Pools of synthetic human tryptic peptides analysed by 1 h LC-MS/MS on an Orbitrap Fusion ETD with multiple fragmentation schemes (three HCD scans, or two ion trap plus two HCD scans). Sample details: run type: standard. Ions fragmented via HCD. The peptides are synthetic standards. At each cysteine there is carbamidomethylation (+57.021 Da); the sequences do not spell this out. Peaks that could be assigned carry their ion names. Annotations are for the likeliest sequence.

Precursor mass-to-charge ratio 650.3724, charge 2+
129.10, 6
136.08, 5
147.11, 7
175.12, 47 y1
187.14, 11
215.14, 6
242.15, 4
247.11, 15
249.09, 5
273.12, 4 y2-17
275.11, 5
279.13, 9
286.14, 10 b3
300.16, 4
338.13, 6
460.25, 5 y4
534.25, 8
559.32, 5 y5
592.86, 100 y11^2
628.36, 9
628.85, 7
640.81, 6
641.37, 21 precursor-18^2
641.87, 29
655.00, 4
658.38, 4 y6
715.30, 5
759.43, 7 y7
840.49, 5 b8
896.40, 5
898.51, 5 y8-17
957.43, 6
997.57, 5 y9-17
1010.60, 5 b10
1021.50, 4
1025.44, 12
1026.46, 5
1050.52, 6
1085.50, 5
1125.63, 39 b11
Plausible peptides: {"DAVVRTVVGLDR": 0.99}
PTMs: none | Molecular formula: C55H98N18O18 | Theoretical neutral mass: 1298.7306 Da | Mass error: -0.3 ppm | Backbone bonds with an ion: 8 of 11 | Measured neutral mass: 1298.730 Da | Stretches of unproven order: A2-V3, V4-R5, G9-L10